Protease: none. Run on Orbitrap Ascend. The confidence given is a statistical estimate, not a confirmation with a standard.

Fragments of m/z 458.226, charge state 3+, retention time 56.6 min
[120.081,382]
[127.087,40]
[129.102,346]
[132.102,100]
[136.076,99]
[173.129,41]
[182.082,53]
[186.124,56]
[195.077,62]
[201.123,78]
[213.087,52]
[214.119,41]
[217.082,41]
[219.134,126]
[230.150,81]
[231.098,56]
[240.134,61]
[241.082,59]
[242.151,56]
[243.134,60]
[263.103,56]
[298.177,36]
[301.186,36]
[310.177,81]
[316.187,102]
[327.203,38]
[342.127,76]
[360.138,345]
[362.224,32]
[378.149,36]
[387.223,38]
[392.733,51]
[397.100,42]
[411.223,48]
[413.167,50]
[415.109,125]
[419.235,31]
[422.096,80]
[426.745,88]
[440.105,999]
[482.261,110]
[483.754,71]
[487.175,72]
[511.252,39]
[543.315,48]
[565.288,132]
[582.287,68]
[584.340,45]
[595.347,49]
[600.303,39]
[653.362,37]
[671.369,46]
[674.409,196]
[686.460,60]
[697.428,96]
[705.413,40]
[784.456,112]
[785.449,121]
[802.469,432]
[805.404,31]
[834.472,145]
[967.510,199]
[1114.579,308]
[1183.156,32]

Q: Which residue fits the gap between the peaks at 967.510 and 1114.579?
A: The difference is 147.069, which corresponds to phenylalanine (F), residue mass 147.068.

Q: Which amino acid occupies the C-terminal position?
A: Tyrosine, i.e. Y.

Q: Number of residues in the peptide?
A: 11 residues in total.

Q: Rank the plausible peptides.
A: EEFDEKIATKY
Chance of being right: 99%

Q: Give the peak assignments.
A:
m/z 120.081: Imm-F
m/z 136.076: Imm-Y
m/z 182.082: y1
m/z 231.098: a2
m/z 241.082: b2-H2O
m/z 298.177: y5(2+)
m/z 301.186: internal ATK
m/z 310.177: y2
m/z 362.224: y6(2+)
m/z 411.223: y3
m/z 426.745: y7(2+)
m/z 482.261: y4
m/z 595.347: y5
m/z 834.472: y7-H2O
m/z 967.510: y8
m/z 1114.579: y9

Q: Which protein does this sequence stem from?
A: DNA polymerase alpha catalytic subunit (POLA1, P09884), residues 415 to 425.

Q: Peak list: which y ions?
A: y1, y2, y3, y4, y5, y6, y7, y8 and y9.